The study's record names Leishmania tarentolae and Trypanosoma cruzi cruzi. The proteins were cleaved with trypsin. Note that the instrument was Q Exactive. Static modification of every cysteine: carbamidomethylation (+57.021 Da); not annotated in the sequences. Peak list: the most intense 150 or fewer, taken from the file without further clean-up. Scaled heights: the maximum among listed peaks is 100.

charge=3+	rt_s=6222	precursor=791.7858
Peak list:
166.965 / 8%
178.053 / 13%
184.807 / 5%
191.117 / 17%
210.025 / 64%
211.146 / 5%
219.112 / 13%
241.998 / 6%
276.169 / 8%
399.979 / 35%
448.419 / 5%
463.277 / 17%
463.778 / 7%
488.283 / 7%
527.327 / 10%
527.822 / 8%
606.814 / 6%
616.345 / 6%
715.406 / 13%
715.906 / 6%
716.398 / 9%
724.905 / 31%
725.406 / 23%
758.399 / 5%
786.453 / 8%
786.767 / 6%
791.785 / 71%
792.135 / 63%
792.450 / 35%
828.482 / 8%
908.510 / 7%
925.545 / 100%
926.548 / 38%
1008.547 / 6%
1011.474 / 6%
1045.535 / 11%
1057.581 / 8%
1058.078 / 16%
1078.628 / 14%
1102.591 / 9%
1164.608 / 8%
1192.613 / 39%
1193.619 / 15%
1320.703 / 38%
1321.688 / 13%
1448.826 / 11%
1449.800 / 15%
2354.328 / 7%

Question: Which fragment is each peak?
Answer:
488.283 → y4
616.345 → y5
715.406 → y6
828.482 → y7
925.545 → y8
463.277 → y8²⁺
527.327 → y9²⁺
219.112 → b2
1045.535 → b9
1192.613 → b10
1320.703 → b11
1448.826 → b12
724.905 → b12²⁺
1057.581 → b18²⁺
908.510 → y8-NH3
716.398 → b12-NH3²⁺
191.117 → a2
791.785 → parent³⁺
211.146 → int. PL
276.169 → int. FK
463.778 → y8²⁺ M+1
725.406 → b12²⁺ M+1
926.548 → y8 M+1
1058.078 → b18²⁺ M+1
1193.619 → b10 M+1

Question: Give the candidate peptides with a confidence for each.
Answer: AFNSNIRELFKKPLVQNNIK, 99%